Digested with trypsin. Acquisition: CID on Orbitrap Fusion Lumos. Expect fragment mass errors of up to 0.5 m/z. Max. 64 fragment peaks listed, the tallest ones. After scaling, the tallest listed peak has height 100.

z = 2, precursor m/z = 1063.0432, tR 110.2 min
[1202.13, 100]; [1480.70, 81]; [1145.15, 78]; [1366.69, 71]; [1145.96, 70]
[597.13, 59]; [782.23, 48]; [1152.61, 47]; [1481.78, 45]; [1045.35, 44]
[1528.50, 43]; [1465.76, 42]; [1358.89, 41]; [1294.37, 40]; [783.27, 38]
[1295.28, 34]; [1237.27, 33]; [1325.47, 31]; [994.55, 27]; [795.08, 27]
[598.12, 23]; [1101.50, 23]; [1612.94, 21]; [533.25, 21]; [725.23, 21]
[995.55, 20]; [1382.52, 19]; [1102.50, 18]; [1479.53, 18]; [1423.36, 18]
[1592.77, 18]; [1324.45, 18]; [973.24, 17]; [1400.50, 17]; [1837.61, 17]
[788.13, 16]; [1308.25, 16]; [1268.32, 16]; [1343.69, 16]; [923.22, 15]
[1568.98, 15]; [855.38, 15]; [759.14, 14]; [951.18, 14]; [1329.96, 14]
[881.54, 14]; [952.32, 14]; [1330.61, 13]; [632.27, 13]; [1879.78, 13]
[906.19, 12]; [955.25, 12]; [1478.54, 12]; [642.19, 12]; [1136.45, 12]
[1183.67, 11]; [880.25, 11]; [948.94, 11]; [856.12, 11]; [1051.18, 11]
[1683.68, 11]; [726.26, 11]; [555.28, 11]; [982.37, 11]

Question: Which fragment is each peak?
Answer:
y5: 533.25
y6 +V: 632.27
y10: 1152.61
y12 +DV: 1366.69
y13 +V: 1465.76
y14 +F: 1612.94
b12: 1330.61
b14 +YV: 1592.77
b17 +TGE: 1879.78

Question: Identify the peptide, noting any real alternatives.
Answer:
  EAIQAFVDVTQQYVTGEVK: 99%

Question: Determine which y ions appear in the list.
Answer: y5, y6, y10, y12, y13 and y14.